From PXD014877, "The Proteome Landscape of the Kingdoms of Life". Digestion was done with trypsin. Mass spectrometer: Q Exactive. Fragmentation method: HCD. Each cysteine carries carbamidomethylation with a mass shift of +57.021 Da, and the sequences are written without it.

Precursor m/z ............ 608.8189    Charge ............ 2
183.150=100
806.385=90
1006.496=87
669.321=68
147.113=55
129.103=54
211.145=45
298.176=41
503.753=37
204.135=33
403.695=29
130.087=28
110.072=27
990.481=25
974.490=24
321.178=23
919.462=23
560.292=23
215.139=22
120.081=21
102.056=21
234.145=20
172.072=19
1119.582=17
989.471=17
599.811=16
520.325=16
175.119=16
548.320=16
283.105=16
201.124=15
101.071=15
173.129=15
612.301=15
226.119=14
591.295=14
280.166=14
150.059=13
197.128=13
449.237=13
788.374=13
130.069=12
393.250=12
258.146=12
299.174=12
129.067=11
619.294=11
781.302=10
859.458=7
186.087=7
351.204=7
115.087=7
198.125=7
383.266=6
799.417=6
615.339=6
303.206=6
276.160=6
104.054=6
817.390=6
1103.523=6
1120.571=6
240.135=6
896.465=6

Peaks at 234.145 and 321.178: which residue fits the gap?
Measured gap 87.033 versus residue mass 87.032: a match to serine (S).

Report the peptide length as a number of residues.
The peptide has 11 residues.

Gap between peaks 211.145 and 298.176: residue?
The two peaks differ by 87.031; this matches serine (S), residue mass 87.032.

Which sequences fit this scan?
- PLSLHGYQSSK: 0.99

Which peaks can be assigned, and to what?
[(101.071, "Imm-Q"), (110.072, "Imm-H"), (129.103, "y1-H2O"), (130.087, "y1-NH3"), (147.113, "y1"), (173.129, "internal-LS-CO"), (183.150, "a2"), (201.124, "internal-LS"), (211.145, "b2"), (234.145, "y2"), (280.166, "b3-H2O"), (298.176, "b3"), (321.178, "y3"), (393.250, "b4-H2O"), (403.695, "y7++"), (449.237, "y4"), (503.753, "y9++"), (520.325, "a5"), (548.320, "b5"), (560.292, "y10++"), (599.811, "precursor-H2O++"), (612.301, "y5"), (669.321, "y6"), (788.374, "y7-H2O"), (806.385, "y7"), (896.465, "b8"), (919.462, "y8"), (989.471, "y9-NH3"), (1006.496, "y9"), (1119.582, "y10")]